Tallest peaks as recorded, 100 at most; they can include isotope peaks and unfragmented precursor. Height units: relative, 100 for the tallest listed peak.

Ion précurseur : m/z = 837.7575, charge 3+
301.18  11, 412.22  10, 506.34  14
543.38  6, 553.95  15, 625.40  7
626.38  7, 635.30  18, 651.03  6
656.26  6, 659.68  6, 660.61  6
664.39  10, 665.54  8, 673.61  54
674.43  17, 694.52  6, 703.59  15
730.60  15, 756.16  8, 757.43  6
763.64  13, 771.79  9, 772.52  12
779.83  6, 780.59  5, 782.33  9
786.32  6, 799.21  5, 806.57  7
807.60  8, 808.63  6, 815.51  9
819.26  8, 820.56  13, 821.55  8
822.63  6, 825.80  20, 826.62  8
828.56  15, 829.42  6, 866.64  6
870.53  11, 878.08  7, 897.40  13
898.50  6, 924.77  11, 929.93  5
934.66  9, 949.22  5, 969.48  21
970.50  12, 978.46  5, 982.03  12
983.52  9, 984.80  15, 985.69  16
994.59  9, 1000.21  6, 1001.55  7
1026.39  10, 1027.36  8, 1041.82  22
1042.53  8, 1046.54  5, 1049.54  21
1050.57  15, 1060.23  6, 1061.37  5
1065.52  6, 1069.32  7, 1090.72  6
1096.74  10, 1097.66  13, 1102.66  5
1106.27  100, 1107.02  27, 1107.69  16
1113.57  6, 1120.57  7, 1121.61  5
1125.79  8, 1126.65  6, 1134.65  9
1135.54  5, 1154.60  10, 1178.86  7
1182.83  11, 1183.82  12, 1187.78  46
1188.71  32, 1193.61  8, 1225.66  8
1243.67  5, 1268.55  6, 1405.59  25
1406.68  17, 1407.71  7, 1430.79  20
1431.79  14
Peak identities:
* 506.34 = y4
* 664.39 = y6 +GT
* 978.46 = y9 +SQV
* 1065.52 = y10 +S
* 1193.61 = y11 +Q
* 1405.59 = y13 +PD
* 703.59 = y13++
* 771.79 = y14++ +H
* 878.08 = y16++ +IV
* 934.66 = y17++ +L
* 1041.82 = y19++ +IT
* 1106.27 = y20++ +E
* 1187.78 = y21++ +Y
* 301.18 = b2 +HY
* 543.38 = b4 +EI
* 757.43 = b6 +TL
* 870.53 = b7 +I
* 969.48 = b8 +V
* 553.95 = b9++ +H
* 924.77 = b16++
* 1069.32 = b19++ +GTM
* 1125.79 = b20++ +L
* 412.22 = b3-H2O
* 994.59 = b18-H2O++
* 970.50 = b8 isotope
* 1406.68 = y13 isotope
Rank 1: HYEITLIVHPDQSSQVGTMLDK
Confidence: 0.99
Modified residues: none
Formula: C110H175N29O36S
Calculated mass: 2510.2475 Da
Mass error: +1.3 ppm
Matched intensity: 36%
Bond coverage: 16 of 21
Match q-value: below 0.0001
Precursor neutral mass: 2510.251 Da

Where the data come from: Species listed for the study: Bathymodiolus thermophilus and Bathymodiolus azoricus. The sample: material: gill tissue. Proteolysis: trypsin. The fragment scans are low resolution (about ±0.5 m/z).